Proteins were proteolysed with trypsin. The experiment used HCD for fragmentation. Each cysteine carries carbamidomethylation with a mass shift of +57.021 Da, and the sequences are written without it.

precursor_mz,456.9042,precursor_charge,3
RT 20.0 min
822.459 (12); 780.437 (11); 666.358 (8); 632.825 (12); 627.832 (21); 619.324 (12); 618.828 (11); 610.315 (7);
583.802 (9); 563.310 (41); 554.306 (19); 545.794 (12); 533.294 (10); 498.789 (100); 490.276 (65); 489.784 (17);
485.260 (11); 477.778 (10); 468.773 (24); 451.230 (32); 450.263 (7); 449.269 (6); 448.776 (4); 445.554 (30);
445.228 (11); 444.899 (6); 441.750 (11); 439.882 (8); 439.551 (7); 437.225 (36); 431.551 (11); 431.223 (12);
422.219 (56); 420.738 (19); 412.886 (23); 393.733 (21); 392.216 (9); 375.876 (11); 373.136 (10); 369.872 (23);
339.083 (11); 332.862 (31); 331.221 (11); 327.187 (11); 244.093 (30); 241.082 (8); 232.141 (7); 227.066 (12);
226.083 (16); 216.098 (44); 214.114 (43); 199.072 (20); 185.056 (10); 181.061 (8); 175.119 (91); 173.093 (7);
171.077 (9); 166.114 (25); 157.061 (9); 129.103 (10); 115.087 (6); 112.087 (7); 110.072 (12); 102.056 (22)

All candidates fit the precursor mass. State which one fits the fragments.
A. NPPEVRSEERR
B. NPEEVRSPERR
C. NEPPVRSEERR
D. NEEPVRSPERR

D

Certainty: 0.99
Fragment ions: immonium E (102.056), immonium R-NH3 (112.087), y2++ (166.114), y1+ (175.119), a2+ (216.098), b2-H2O+ (226.083), b2-NH3+ (227.066), b2+ (244.093), y2+ (331.221), y8+++ (332.862), b3+ (373.136), y9+++ (375.876), y6-NH3++ (392.216), y7-NH3++ (441.750), y7++ (450.263), p-NH3+++ (451.230), y8-H2O++ (489.784), y8-NH3++ (490.276), y8++ (498.789), y9-H2O++ (554.306), y9++ (563.310), y10-H2O++ (618.828), y10-NH3++ (619.324), y10++ (627.832), internal PVRSPE (666.358)